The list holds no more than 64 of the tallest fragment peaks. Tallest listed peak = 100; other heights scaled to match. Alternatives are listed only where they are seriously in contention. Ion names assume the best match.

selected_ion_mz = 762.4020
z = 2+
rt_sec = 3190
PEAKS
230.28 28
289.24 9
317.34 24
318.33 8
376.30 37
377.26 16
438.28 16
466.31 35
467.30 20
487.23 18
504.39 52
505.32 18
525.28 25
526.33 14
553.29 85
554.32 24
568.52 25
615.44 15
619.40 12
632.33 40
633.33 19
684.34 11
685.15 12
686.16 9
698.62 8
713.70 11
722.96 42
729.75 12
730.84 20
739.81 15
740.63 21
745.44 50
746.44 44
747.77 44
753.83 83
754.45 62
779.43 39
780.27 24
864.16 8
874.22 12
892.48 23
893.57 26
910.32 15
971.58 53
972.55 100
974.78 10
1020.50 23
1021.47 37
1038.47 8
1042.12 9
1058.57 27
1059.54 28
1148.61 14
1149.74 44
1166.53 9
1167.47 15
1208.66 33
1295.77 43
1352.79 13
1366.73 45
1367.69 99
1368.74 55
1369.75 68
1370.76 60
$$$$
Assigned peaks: y1 (376.30), y2 (504.39), y3 (632.33), y4 (745.44), y6 (971.58), y7 (1058.57), b1 (317.34), b2 (466.31), b3 (553.29), b5 (779.43), b6 (892.48), b7 (1020.50), b8 (1148.61), y3-NH3 (615.44), a1 (289.24), a2 (438.28), a3 (525.28), prec-H2O^2 (753.83), y2 13C (505.32), b3 13C (554.32), y3 13C (633.33), b5 13C (780.27)
Proposed sequence: (+229.16)-SC(+45.99)SPELQQK(+229.16)
Conf.: 99%
Mods: a TMT 6/10/11-plex tag on the N-terminus, methylthio (MMTS) blocking on C2 and a TMT 6/10/11-plex tag on K9
Formula: C58[13C]8H112N14[15N]2O20S2
Explained intensity: 38%
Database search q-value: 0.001
Protein's organism: Homo sapiens
Measured neutral mass: 1522.789 Da

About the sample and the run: Sample from Homo sapiens. The protease here was trypsin. The instrument in this experiment was Orbitrap Fusion Lumos; ions were fragmented by CID. The fragment scans are low resolution (about ±0.5 m/z).